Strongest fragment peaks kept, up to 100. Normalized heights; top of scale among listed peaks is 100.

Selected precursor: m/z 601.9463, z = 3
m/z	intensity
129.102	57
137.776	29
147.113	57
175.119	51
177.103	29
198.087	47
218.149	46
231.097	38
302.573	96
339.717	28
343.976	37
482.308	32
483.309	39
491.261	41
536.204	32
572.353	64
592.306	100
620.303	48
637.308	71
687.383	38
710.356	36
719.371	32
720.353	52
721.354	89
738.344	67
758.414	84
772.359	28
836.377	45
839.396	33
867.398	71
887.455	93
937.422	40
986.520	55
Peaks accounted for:
- y1, 147.11
- y2, 218.15
- y4, 491.26
- y5, 620.30
- y6, 721.35
- y7, 836.38
- y8, 937.42
- b5, 637.31
- b6, 738.34
- b7, 867.40
- y1-18, 129.10
- b6-18, 720.35
- a2, 177.10
- a6, 710.36
- a7, 839.40
First choice: GFRFETETDTEC(+57.02)IAK [very strong]
Calculated mass: 1802.8145 Da | Share of listed intensity explained: 46% | Cleavages seen: 9 of 14 | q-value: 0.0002 | From protein: glutamine--fructose-6-phosphate transaminase (isomerizing) (ASPBRDRAFT_208488, A0A1L9UGQ4) | Location: 132-146 | Species: Aspergillus brasiliensis | Precursor neutral mass: 1802.817 Da | Order taken from the database: G1-E5, C12-I13

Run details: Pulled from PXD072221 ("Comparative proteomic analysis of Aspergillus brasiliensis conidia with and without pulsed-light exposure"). organism=Aspergillus brasiliensis CBS 101740. The sample: strain: CBS 101740; material: conidia; treatment: untreated control; dose: 0 J/cm2. Protease for the digest: trypsin. These spectra were measured on Q Exactive HF.